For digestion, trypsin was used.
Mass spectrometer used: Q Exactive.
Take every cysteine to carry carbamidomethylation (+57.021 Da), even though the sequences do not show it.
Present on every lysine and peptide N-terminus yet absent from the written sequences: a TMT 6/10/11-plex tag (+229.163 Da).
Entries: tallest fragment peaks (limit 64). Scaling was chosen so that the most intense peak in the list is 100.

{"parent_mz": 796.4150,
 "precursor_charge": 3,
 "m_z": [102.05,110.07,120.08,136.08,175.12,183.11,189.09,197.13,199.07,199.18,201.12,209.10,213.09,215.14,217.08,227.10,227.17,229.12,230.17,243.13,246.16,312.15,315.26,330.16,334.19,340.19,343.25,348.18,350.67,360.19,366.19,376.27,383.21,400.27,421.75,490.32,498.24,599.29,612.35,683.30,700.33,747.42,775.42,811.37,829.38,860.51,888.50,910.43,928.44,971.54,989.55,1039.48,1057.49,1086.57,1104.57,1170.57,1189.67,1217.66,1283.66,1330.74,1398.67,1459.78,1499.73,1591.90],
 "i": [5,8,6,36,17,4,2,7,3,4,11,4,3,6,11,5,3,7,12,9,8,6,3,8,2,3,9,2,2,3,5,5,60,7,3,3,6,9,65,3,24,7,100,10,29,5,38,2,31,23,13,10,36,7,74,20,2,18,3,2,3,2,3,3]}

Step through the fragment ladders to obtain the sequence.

For precursor m/z 796.4150 and charge 3+: neutral mass 2386.223 Da.

From a start of water plus a proton (19.018), the y ions read from the C-terminal end:
y1 175.12: +156.10 = R
y2 246.16: +71.04 = A
y3 383.21: +137.05 = H
y4 498.24: +115.03 = D
y5 599.29: +101.05 = T
y6 700.33: +101.04 = T
y7 829.38: +129.05 = E
y8 928.44: +99.06 = V
y9 1057.49: +129.05 = E
y10 1170.57: +113.08 = L/I
y11 1283.66: +113.09 = L/I
y12 1398.67: +115.01 = D
y13 1499.73: +101.06 = T
Last y ion to whole peptide (MH+): 887.50 = a gap that this step does not resolve

b ions in order from the N-terminus, measured from a proton (1.007):
b1 343.25: +342.24 = L/I with the terminal +229.16
b2 400.27: +57.02 = G
b4 612.35: +212.08 = a gap (could be D + P, in either order)
b5 775.42: +163.07 = Y
b6 888.50: +113.08 = L/I
b7 989.55: +101.05 = T
b8 1104.57: +115.02 = D
b9 1217.66: +113.09 = L/I
b10 1330.74: +113.08 = L/I
b11 1459.78: +129.04 = E

That gives LG<gap 212.08>YLTDLLEVETTDHAR; these steps do not settle the rest. Each L may be isoleucine.

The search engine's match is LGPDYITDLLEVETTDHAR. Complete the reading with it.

- PD: calculated 212.080, observed 212.08
Calculated mass 2386.222 Da; observed 2386.223 Da.

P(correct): 99%
Peak identities:
immonium E 102.05
immonium H 110.07
immonium Y 136.08
y1 175.12
int TD-CO 189.09
int IT-H2O 197.13
int TD-H2O 199.07
int LL-CO 199.18
int DL-CO 201.12
int HA 209.10
int PD 213.09
int IT 215.14
int TD 217.08
int LL 227.17
int DL 229.12
tag ion 230.17
int LE 243.13
y2 246.16
int ITD-H2O 312.15
a1 315.26
int ITD 330.16
b1 343.25
y6++ 350.67
y3-NH3 366.19
y3 383.21
b2 400.27
y4 498.24
y5 599.29
b4 612.35
y6-NH3 683.30
y6 700.33
a5 747.42
b5 775.42
y7-H2O 811.37
y7 829.38
a6 860.51
b6 888.50
y8-H2O 910.43
y8 928.44
b7-H2O 971.54
b7 989.55
y9-H2O 1039.48
y9 1057.49
b8-H2O 1086.57
b8 1104.57
y10 1170.57
a9 1189.67
b9 1217.66
y11 1283.66
b10 1330.74
y12 1398.67
b11 1459.78
y13 1499.73